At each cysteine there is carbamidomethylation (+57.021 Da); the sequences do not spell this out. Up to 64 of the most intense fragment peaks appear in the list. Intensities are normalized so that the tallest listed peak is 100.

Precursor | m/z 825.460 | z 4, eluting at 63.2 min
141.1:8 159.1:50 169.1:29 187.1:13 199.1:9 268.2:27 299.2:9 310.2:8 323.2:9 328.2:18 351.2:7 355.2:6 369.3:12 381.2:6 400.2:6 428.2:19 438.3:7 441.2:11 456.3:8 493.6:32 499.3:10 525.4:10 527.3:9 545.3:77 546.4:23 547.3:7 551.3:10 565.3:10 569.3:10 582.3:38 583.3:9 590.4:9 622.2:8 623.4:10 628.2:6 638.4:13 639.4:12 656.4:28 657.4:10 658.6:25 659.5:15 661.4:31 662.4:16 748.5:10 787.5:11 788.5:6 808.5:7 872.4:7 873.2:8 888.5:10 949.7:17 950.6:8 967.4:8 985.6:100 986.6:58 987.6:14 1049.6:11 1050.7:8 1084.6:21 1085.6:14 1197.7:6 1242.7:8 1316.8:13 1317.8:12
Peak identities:
y9	985.6
y5	545.3
y9 isotope	986.6
a2	159.1
y9 2+	493.6
b2-H2O	169.1
y5 isotope	546.4
y10	1084.6
y10 isotope	1085.6
b2	187.1
y7	787.5
y8	888.5
y5-H2O or a6	527.3
y9-H2O	967.4
y11	1197.7
b4	355.2
y7 isotope	788.5
Best hit: SVPAVTSLSPPKAPVAPSNEATIVPTEIPTSLK
Posterior probability: 0.90
Molecular formula: C148H248N36O48; Calculated monoisotopic mass: 3297.8072 Da; Intensity explained: 45%; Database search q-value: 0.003; Measured neutral mass: 3297.811 Da; Stretches of unproven order: S1-V2, P3-A4, V5-T22, E27-I28, P29-K33

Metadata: Organism(s): Mus musculus. The peptides come from proteins digested with trypsin. MS2 resolution: low (0.5 m/z tolerance).